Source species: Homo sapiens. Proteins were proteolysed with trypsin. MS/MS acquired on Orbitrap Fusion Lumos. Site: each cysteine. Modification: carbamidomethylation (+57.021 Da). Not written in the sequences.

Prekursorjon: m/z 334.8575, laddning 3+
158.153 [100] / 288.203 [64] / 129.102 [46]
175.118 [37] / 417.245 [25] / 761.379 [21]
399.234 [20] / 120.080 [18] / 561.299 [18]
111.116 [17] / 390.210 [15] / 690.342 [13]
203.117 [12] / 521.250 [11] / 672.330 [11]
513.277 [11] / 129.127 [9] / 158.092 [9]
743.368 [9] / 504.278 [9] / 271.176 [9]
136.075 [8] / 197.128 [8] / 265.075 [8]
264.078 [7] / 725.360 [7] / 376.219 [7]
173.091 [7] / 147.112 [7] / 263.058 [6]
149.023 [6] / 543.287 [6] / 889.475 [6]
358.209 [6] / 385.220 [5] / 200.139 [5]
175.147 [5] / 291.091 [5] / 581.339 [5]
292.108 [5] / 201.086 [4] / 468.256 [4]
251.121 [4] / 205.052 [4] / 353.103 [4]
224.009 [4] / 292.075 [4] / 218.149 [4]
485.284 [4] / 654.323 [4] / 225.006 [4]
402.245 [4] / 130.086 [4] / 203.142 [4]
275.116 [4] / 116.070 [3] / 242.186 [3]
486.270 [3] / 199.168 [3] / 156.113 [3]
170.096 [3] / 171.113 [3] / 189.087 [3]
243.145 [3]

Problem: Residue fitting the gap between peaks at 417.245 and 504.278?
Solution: The gap equals 87.033 and corresponds to serine (S), which has a residue mass of 87.032.

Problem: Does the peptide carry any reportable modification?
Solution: Nope.

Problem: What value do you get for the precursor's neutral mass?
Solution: 1001.551 Da, i.e. (m/z − 1.00728) × 3.

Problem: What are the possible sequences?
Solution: LKAEGSEIR
Confidence: secure, 99%

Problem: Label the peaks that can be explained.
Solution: y1-NH3 = 158.092, y1 = 175.118, b2 = 242.186, y2-NH3 = 271.176, y2 = 288.203, y3-H2O = 399.234, y3 = 417.245, y4-H2O = 486.270, y4 = 504.278, y5-H2O = 543.287, y5 = 561.299, y6-H2O = 672.330, y6 = 690.342, y7-H2O = 743.368, y7 = 761.379, y8 = 889.475

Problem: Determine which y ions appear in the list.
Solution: y1, y2, y3, y4, y5, y6, y7 and y8.